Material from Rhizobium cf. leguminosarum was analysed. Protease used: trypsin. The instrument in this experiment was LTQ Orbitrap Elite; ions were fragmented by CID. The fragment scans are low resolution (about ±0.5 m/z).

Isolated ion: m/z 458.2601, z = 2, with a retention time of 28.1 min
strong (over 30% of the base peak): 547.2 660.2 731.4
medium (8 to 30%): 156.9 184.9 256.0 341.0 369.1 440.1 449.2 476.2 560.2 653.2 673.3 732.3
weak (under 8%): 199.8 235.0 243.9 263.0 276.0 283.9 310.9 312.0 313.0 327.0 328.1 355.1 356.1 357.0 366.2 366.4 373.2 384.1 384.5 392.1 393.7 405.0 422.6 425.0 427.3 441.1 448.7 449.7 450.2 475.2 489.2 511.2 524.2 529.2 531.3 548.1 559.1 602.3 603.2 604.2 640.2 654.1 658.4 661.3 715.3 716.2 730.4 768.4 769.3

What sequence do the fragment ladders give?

Precursor record: m/z 458.2601 | charge 2+ | neutral mass 914.506 Da.

y ions: C-terminus first, starting mass water plus a proton (19.018):
y2 276.0: +257.0 = tentatively A + W, or C(+57.02) + P, or E + K/Q, or R + T, order unknown
y3 405.0: +129.0 = E
y4 476.2: +71.2 = A
y5 547.2: +71.0 = A
y6 660.2: +113.0 = L/I
y7 731.4: +71.2 = A
Step from the final y ion to the whole peptide (MH+): 184.1 = tentatively A + L/I, or P + S, order unknown

For the b series, read from the N-terminus and start from a proton (1.007):
b2 184.9: +183.9 = tentatively A + L/I, or P + S, order unknown
b3 256.0: +71.1 = A
b4 369.1: +113.1 = L/I
b5 440.1: +71.0 = A
b6 511.2: +71.1 = A
b7 640.2: +129.0 = E
b8 769.3: +129.1 = E
Beyond the last b ion, up to the whole peptide (MH+, less water): 128.2 = K/Q

Result: <183.9>ALAAEE(K/Q), incomplete where a mass is shown. I and L are not distinguished.

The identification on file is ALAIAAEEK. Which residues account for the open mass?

Gap 183.9 -> AL (184.121)
Total: 914.507 Da calculated, 914.506 Da from the precursor.

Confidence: secure
Assignments:
a2	156.9
b2	184.9
b3	256.0
y2	276.0
b4	369.1
y3	405.0
b5	440.1
b5 iso1	441.1
prec-H2O 2+	449.2
y4	476.2
b6	511.2
y5-H2O	529.2
y5	547.2
y5 iso1	548.1
b7	640.2
y6	660.2
y6 iso1	661.3
y7	731.4
y7 iso1	732.3
b8	769.3